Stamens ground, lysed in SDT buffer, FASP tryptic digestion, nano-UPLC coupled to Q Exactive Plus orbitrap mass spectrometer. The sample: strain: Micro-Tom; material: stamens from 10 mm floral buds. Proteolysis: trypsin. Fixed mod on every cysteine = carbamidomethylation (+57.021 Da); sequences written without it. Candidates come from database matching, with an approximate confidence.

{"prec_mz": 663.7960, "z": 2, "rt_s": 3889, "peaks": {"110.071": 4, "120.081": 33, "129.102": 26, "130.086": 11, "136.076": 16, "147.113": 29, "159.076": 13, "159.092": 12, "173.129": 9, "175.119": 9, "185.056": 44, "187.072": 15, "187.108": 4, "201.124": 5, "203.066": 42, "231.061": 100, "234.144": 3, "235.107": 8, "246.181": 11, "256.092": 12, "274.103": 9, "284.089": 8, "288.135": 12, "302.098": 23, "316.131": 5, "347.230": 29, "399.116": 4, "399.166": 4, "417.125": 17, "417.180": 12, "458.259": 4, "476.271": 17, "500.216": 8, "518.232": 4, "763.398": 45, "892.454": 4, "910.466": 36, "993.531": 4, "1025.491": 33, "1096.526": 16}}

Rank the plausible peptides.
DDADFTWETVK 0.99

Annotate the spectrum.
b2 at 231.061, y6 at 763.398, a2 at 203.066, y7 at 910.466, y8 at 1025.491, Imm-F at 120.081, y3 at 347.230, y1 at 147.113, y1-18 at 129.102, b3 at 302.098, y4 at 476.271, b4 at 417.125, y9 at 1096.526, internal-DA at 187.072, internal-DA-28 at 159.076, internal-TWE at 417.180, Imm-W at 159.092, internal-TW at 288.135, y2 at 246.181, y1-17 at 130.086, internal-TV-28 at 173.129, a3 at 274.103, b3-18 at 284.089, internal-TV at 201.124, internal-WE at 316.131, internal-TWE-18 at 399.166, y7-18 at 892.454, y4-18 at 458.259, b4-18 at 399.116

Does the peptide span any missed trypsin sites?
There are none.

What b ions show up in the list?
b2, b3 and b4.

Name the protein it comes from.
S-adenosylmethionine synthase (LOC101245012, A0A3Q7IMD9), residues 374 to 384.

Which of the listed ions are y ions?
y1, y2, y3, y4, y6, y7, y8 and y9.